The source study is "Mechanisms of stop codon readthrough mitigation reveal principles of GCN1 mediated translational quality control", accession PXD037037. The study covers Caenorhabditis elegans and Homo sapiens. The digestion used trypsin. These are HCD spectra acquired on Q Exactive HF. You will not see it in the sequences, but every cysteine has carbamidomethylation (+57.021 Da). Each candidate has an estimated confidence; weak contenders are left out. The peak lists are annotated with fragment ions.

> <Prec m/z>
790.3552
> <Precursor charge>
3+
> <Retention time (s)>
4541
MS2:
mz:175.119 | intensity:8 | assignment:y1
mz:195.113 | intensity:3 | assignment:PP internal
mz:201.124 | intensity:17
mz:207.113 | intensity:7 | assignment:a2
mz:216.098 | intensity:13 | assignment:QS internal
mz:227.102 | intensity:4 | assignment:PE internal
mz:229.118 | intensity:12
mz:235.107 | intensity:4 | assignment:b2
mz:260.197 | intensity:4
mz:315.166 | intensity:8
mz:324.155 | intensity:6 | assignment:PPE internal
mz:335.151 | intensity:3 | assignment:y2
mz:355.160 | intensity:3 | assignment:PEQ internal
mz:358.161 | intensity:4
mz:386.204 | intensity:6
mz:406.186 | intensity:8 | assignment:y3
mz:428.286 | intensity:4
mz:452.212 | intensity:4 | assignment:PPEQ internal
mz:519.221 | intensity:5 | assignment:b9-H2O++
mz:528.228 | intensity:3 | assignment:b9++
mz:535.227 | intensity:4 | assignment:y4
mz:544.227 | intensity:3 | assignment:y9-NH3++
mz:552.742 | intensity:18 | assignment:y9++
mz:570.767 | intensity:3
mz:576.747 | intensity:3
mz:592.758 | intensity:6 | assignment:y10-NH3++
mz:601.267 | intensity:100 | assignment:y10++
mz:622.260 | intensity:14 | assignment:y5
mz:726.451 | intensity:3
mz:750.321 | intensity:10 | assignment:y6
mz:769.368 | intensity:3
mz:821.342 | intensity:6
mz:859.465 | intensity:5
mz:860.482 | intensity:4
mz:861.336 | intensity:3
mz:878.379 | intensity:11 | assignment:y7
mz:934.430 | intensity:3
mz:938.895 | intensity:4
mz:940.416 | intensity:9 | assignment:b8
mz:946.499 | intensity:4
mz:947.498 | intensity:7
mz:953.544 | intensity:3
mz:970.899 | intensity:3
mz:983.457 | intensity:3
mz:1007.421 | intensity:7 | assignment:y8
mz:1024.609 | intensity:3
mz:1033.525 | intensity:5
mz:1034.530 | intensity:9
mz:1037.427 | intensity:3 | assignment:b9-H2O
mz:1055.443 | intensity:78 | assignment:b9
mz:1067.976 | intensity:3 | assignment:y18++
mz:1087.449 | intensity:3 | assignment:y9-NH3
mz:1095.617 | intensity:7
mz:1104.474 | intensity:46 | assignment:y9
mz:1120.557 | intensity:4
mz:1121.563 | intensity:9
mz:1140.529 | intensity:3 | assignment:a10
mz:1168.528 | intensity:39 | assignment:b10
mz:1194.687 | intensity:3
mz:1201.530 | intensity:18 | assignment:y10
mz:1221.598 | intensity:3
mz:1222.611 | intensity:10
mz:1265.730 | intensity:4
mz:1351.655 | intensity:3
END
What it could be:
1. AYTGREFDDLPPEQQSEACR (confidence 99%)
Chemical formula: C99H149N29O37S
Precursor error: +2.0 ppm
Matched intensity: 72%
Backbone bonds with an ion: 13 of 19
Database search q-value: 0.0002
Source protein: Calcium-transporting ATPase (sca-1, G5EEK8)
Protein's organism: Caenorhabditis elegans
Measured neutral mass: 2368.044 Da
Residues whose order the peaks leave open: A1-Y2, T3-D8
Looks chimeric with: DLETSSSGNASLIER, charge 2, m/z 789.89; its peaks: b2 = 229.118, b3 = 358.161, y8 = 859.465, y9 = 946.499, y10 = 1033.525, y11 = 1120.557